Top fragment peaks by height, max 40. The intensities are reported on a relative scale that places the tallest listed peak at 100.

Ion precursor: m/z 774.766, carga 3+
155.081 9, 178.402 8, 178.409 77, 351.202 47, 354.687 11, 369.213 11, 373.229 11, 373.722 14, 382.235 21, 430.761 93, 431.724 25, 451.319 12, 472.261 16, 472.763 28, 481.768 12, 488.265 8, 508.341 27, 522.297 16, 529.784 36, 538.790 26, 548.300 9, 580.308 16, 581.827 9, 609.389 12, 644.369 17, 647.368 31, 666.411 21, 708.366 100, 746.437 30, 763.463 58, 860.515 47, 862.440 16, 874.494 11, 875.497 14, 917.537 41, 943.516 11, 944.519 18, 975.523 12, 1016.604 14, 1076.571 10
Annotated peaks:
* 708.366 = b4
* 430.761 = y6++
* 763.463 = y5
* 351.202 = internal-VGPP
* 860.515 = y6
* 917.537 = y7
* 746.437 = y5-NH3
* 508.341 = y2
* 666.411 = y4
* 382.235 = y5++
* 644.369 = b4-CH4SO
* 580.308 = b3
* 862.440 = b6
* 373.722 = y5-NH3++
* 1016.604 = y8
* 975.523 = b7
* 451.319 = y1
* 609.389 = y3
* 369.213 = internal-PGLT
* 373.229 = y5-H2O++
* 1076.571 = b8
* 155.081 = internal-PG
Possible identities:
1. (tmtpro)-AGM(ox)QPGLTMVVGPPGTGK(tmtpro) - 99%
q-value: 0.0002
Source protein: RNA helicase aquarius (AQR, O60306)
Location: 812-829
Stretches of unproven order: A1-M3, P5-G6, M9-V10

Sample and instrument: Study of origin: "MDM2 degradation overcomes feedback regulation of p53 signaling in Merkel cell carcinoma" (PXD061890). Origin (species): Homo sapiens. The sample was digested using trypsin. Tandem mass spectra were obtained on Orbitrap Fusion Lumos by means of HCD fragmentation.